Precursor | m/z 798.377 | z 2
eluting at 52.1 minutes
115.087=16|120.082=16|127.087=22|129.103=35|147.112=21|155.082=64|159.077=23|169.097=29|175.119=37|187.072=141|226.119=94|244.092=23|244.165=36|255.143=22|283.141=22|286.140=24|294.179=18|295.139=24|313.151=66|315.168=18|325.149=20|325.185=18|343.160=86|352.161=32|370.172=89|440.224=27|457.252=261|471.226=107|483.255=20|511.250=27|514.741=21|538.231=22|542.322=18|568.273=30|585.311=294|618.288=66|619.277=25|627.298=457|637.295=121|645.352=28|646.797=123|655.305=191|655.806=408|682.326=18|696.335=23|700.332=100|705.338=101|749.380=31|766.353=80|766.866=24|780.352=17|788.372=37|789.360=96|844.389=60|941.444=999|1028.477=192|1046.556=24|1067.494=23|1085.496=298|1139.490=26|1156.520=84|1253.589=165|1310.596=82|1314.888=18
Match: GEVGPAGSPGSN(deam)GAPGQR (99%)
Matched intensity: 85% | Organism: Homo sapiens | Measured neutral mass: 1594.739 Da | Order not shown by the fragments: G1-E2, P5-A6, G10-S11, G13-A14, P15-Q17
Ions assigned:
ion	m/z
y10	941.444
y14++	627.298
y15++	655.806
y12	1085.496
y6	585.311
y4	457.252
y11	1028.477
b8	655.305
y14	1253.589
b2	187.072
y15-H2O++	646.797
b8-H2O	637.295
y10++	471.226
y16++	705.338
y7	700.332
internal GPA	226.119
b4	343.160
y15	1310.596
y14-H2O++	618.288
internal PAGS	313.151
internal GP	155.082
y9	844.389
y1	175.119
b7	568.273
internal PA	169.097
y4-NH3	440.224
b6	511.250
b14	1139.490
b3	286.140
y12-H2O	1067.494
y16-H2O++	696.335
internal N(deam)GA	244.092
a2	159.077
internal GP-CO	127.087
internal PGQ	283.141
y11++	514.741
a6	483.255
b4-H2O	325.149
internal VGPA	325.185
a4	315.168

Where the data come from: The sample was taken from Homo sapiens. Experimental condition: material: cell line; strain: TOV112D. The enzyme used for digestion was trypsin. Fragmentation = HCD.